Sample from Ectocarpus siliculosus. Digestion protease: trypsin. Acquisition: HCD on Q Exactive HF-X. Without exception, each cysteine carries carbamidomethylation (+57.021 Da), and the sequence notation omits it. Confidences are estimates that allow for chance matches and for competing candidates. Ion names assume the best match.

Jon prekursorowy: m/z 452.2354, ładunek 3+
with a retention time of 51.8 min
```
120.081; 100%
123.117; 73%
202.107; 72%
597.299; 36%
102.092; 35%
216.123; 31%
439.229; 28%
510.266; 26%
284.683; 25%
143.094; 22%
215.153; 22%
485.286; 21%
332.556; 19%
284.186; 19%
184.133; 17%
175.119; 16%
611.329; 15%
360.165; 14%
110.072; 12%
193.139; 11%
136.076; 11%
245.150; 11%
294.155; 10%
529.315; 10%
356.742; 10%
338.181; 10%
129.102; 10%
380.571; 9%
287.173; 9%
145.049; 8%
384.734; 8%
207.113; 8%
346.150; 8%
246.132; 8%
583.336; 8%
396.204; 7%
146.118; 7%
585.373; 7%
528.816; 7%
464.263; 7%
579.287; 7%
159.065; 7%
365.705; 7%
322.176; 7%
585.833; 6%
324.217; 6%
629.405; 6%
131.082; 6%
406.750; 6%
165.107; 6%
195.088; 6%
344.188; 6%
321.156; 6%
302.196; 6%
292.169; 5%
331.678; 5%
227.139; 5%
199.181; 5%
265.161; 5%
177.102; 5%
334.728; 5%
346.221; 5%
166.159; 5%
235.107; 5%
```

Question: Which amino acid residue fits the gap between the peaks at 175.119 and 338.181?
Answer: The gap is 163.062, which matches tyrosine (Y), residue mass 163.063.

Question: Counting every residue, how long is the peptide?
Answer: Length: 12 residues.

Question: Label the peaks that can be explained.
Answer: [(120.081, "immonium F"), (597.299, "y5"), (439.229, "y3"), (510.266, "y4"), (175.119, "y1"), (611.329, "b6"), (110.072, "immonium H"), (136.076, "immonium Y"), (294.155, "b3"), (338.181, "y2"), (129.102, "a2"), (583.336, "a6"), (464.263, "b5"), (579.287, "y5-H2O"), (321.156, "y2-NH3")]

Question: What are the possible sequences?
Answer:
#1 VGHIGFFSATYR 99%